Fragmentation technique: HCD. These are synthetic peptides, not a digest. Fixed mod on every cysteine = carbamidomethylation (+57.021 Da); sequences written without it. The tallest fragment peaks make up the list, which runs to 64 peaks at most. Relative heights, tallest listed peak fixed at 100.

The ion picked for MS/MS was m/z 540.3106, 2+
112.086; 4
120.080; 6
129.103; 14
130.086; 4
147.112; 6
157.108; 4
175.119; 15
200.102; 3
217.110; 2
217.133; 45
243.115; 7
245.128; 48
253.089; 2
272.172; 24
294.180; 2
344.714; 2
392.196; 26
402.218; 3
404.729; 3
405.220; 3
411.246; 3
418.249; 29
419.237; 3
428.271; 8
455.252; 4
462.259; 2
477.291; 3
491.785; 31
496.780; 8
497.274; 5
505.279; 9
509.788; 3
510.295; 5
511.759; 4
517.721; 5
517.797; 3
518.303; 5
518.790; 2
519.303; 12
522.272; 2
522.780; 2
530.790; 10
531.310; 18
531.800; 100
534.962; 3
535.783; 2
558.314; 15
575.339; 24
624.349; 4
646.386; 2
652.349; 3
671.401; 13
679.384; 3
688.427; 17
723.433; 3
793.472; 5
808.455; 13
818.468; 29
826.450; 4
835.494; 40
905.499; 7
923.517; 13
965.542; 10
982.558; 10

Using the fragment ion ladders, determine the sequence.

The 2+ precursor ion, m/z 540.3106, has neutral mass 1078.607 Da.

y ladder (C-terminus first), start = water + proton (19.018):
y1 175.119: +156.101 = R
y2 272.172: +97.053 = P
y3 428.271: +156.099 = R
y4 575.339: +147.068 = F
y5 688.427: +113.088 = L/I
y6 835.494: +147.067 = F
y7 982.558: +147.064 = F
From the end of the y ladder to the whole peptide (MH+): 97.06 = P

b series, reading in from the N-terminus, initial value a proton (1.007):
b2 245.128: +244.121 = a gap that may be F + P, or L/I + M (this step gives no order)
b3 392.196: +147.068 = F
b4 505.279: +113.083 = L/I
b5 652.349: +147.070 = F
b6 808.455: +156.106 = R
b7 905.499: +97.044 = P
Last b ion to whole peptide (MH+, less water): 156.10 = R

Match: PFFLFRPR, calculated mass 1078.608 Da. Telling L from I takes more than these masses.

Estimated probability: 0.99
Peaks accounted for: 175.119: y(1)+ +R; 272.172: y(2)+ +P; 428.271: y(3)+ +R; 575.339: y(4)+ +F; 688.427: y(5)+ +L; 344.714: y(5)++; 835.494: y(6)+ +F; 418.249: y(6)++; 982.558: y(7)+ +F; 491.785: y(7)++; 245.128: b(2)+ +PF; 392.196: b(3)+ +F; 505.279: b(4)+ +L; 652.349: b(5)+ +F; 808.455: b(6)+ +R; 404.729: b(6)++; 905.499: b(7)+ +P; 157.108: y(1)-H2O+; 411.246: y(3)-NH3+; 558.314: y(4)-NH3+; 671.401: y(5)-NH3+; 818.468: y(6)-NH3+; 965.542: y(7)-NH3+; 217.133: a(2)+; 624.349: a(5)+; 531.310: precursor-H2O++; 531.800: precursor-NH3++; 112.086: imm(R-NH3); 120.080: imm(F)